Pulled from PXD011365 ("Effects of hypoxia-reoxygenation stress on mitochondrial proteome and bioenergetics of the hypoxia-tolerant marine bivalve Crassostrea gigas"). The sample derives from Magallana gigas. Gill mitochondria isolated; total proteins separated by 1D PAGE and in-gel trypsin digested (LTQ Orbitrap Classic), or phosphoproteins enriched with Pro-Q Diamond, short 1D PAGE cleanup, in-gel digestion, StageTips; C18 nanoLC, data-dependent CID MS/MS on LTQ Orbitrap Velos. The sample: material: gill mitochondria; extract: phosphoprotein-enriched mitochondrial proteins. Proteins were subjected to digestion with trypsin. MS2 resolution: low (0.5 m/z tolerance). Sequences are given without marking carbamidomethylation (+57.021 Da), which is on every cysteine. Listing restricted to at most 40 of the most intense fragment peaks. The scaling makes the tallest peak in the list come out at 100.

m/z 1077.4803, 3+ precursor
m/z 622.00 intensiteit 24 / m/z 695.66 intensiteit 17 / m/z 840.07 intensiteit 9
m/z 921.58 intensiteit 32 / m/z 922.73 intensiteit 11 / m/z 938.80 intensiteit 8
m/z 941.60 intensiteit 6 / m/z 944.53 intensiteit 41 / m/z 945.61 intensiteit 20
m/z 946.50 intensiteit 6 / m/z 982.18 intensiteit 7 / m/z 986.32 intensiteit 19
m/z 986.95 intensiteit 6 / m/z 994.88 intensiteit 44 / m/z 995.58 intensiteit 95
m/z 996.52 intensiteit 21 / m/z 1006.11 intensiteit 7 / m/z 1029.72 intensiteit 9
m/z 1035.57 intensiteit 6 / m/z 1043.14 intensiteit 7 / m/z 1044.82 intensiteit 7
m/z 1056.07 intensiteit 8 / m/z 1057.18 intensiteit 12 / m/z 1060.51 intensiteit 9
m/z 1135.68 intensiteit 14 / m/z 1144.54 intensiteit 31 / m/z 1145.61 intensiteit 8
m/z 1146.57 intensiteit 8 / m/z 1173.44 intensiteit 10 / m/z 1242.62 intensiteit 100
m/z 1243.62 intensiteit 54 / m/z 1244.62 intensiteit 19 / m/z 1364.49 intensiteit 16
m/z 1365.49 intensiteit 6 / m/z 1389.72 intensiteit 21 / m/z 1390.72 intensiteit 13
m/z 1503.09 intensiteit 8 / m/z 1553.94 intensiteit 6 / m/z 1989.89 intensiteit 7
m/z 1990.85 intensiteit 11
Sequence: ARPGEEEQYICTEDYFPSNPDEVTLDR
Confidence: fairly high
Modifications: only the fixed ones
Calculated mass: 3229.4146 Da
Share of listed intensity explained: 58%
Bonds covered: 8 of 26
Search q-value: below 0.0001
Precursor neutral mass: 3229.419 Da
Residues whose order the peaks leave open: A1-Y9, C11-D14, S18-N19, P20-V23, T24-R27
Explained peaks: 622.00: y11^2, 695.66: y12^2, 840.07: b14^2, 921.58: b15^2, 944.53: y8, 945.61: y8 isotope, 986.32: b16-18^2 or b16-17^2, 994.88: b16^2, 1029.72: y17^2, 1060.51: b9, 1145.61: y10, 1173.44: b10, 1242.62: y11, 1243.62: y11 isotope, 1364.49: b23^2, 1389.72: y12, 1390.72: y12 isotope